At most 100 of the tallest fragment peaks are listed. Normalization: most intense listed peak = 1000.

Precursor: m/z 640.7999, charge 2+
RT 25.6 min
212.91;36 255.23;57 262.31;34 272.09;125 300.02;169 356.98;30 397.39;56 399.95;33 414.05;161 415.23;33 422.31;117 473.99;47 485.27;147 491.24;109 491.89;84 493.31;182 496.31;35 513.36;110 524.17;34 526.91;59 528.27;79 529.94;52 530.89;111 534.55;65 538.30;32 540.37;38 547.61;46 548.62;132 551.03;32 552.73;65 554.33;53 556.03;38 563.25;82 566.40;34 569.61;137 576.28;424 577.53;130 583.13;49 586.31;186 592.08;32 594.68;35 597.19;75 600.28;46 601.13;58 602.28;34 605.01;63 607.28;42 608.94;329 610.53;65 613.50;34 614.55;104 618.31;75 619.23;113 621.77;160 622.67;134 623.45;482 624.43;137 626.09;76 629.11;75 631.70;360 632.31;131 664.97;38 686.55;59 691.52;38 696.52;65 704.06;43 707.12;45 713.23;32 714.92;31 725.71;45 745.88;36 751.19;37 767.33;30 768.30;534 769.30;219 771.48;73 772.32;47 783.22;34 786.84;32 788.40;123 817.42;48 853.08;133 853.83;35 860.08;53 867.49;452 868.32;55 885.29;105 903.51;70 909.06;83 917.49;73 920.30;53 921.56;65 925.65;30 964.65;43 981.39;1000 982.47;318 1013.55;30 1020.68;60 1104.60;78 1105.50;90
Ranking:
- WLNVQM[Oxidation]AC[Carbamidomethyl]SR, probability 99%
Modifications: oxidation on M6 and carbamidomethylation on C8
Molecular formula: C53H85N17O16S2
Bonds covered: 6 of 9
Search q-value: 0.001
Order taken from the database: W1-L2, Q5-M6, S9-R10
Assignments: 262.31: y2 +SR | 422.31: y3 +C[Carbamidomethyl] | 493.31: y4 +A | 768.30: y6 +QM[Oxidation] | 867.49: y7 +V | 981.39: y8 +N | 491.24: y8(2+) | 300.02: b2 +WL | 414.05: b3 +N | 513.36: b4 +V | 788.40: b6 +QM[Oxidation] | 496.31: b4-17 | 623.45: b5-18 | 272.09: a2 | 485.27: a4 | 631.70: precursor-18(2+) | 415.23: b3+i | 624.43: b5-18+i | 769.30: y6+i | 868.32: y7+i | 982.47: y8+i

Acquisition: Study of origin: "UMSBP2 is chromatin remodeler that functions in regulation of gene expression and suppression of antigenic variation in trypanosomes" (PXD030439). Derived from Trypanosoma brucei. Conditions of this sample: material: cell lysate; treatment: affinity pull-down with TbUMSBP2 bait; extract: high-salt eluate, SDS-PAGE gel band, tryptic digest. The proteins underwent trypsin digestion. Mass spectrometer LTQ Orbitrap, fragmentation CID. Fragments were measured at unit resolution, so match them within 0.5 m/z.